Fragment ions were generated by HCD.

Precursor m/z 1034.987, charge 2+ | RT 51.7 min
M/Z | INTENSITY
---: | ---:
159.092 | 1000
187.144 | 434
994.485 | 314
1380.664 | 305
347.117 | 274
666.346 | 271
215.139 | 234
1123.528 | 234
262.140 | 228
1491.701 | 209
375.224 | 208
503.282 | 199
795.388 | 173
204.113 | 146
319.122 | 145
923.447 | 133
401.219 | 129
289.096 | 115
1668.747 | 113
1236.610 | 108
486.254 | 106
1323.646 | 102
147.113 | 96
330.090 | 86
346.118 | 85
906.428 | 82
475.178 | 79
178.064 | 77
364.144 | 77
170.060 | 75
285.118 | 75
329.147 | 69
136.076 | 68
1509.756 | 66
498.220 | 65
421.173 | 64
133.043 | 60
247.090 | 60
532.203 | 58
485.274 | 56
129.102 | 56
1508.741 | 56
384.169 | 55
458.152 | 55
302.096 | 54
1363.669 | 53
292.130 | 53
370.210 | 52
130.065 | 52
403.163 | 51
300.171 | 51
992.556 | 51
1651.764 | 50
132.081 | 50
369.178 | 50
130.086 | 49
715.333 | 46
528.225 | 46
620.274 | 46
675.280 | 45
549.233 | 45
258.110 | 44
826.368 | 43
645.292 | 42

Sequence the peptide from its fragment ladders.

Precursor (2+) at m/z 1034.987: neutral mass 2067.959 Da.

y ladder, read from the C-terminal end, beginning with water plus a proton (19.018):
y1 147.113: +128.095 = K
y2 262.140: +115.027 = D
y3 375.224: +113.084 = L/I
y4 503.282: +128.058 = Q
y5 666.346: +163.064 = Y
y6 795.388: +129.042 = E
y7 923.447: +128.059 = Q
y8 994.485: +71.038 = A
y9 1123.528: +129.043 = E
y10 1236.610: +113.082 = L/I
y11 1323.646: +87.036 = S
y12 1380.664: +57.018 = G
y14 1668.747: +288.083 = a gap consistent with C(+57.02) + Q
From the last y ion to the whole peptide (MH+): 400.22 = an unresolved gap

In the b series, reading runs from the N-terminus and begins at a proton (1.007):
b2 215.139: +214.132 = a gap consistent with L/I + T
b3 401.219: +186.080 = W

That gives [gap 214.132]W[gap 288.083]GSLEAQEYQLDK; these steps do not settle the rest. Read L as L or I.

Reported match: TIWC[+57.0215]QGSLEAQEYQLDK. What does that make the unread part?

TI weighs 214.132, for the gap of 214.132.
C[+57.0215]Q weighs 288.089, for the gap of 288.083.
Whole peptide: calculated 2067.957 Da, measured 2067.959.

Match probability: 99%
Labelled peaks:
147.113	y1
262.140	y2
375.224	y3
503.282	y4
666.346	y5
795.388	y6
923.447	y7
994.485	y8
1123.528	y9
1236.610	y10
1323.646	y11
1380.664	y12
1668.747	y14
215.139	b2
401.219	b3
129.102	y1-H2O
130.086	y1-NH3
485.274	y4-H2O
486.254	y4-NH3
906.428	y7-NH3
1491.701	y13-NH3
826.368	y14-NH3++
187.144	a2
258.110	internal QE
289.096	internal C[+57.0215]Q
292.130	internal YQ
300.171	internal IW
319.122	internal WC[+57.0215]-CO
329.147	internal EAQ
346.118	internal C[+57.0215]QG
347.117	internal WC[+57.0215]
403.163	internal QEY-H2O
421.173	internal QEY
475.178	internal WC[+57.0215]Q
549.233	internal QEYQ
133.043	imm C(cam)
136.076	imm Y
159.092	imm W